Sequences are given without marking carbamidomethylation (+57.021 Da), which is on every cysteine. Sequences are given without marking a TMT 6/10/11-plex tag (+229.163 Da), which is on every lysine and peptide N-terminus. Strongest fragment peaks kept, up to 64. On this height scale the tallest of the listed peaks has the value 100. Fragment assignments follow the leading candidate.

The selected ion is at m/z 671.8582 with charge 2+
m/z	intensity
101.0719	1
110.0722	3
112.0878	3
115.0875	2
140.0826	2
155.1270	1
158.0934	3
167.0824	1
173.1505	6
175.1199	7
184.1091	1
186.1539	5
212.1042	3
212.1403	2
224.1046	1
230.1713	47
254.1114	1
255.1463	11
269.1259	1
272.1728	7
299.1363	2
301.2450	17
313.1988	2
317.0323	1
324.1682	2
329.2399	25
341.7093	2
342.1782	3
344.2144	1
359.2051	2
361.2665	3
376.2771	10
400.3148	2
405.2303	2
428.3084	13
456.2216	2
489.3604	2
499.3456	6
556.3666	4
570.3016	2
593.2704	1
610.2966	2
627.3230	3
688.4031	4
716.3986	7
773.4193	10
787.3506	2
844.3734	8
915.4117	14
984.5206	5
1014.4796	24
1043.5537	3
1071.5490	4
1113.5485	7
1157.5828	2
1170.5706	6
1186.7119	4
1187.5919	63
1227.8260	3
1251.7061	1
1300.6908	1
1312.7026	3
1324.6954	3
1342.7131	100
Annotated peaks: 112.0878 is Imm-R-NH3; 158.0934 is y1-NH3; 175.1199 is y1; 230.1713 is whole tag; 255.1463 is y2-NH3; 269.1259 is internal GPN; 272.1728 is y2; 299.1363 is internal PNS; 301.2450 is a1; 329.2399 is b1; 342.1782 is y3-NH3; 359.2051 is y3; 400.3148 is a2; 428.3084 is b2; 456.2216 is y4-NH3; 499.3456 is b3; 556.3666 is b4; 570.3016 is y5; 610.2966 is y6-NH3; 627.3230 is y6; 688.4031 is a5; 716.3986 is b5; 773.4193 is b6; 787.3506 is y7; 844.3734 is y8; 915.4117 is y9; 984.5206 is b8; 1014.4796 is y10; 1043.5537 is a9; 1071.5490 is b9; 1342.7131 is prec
Ranked matches:
  VVAGCGPNSPR (0.99)
Modifications: only the fixed ones; Elemental formula: C53[13C]4H96N17[15N]O17S; Precursor error: -0.6 ppm; Bonds covered: 9 of 10; From protein: Acetoacetyl-CoA reductase (phaB, P14697); Protein positions: 30-40; Measured neutral mass: 1341.702 Da; Residues the ladder does not order: P7-N8

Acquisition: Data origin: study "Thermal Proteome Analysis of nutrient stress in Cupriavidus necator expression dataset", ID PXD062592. Derived from Cupriavidus necator H16. Experimental condition: strain: H16; material: cells. enzyme=trypsin. MS instrument: Q Exactive. Processing: isotope clusters collapsed and converted to charge 1; other peaks left as measured.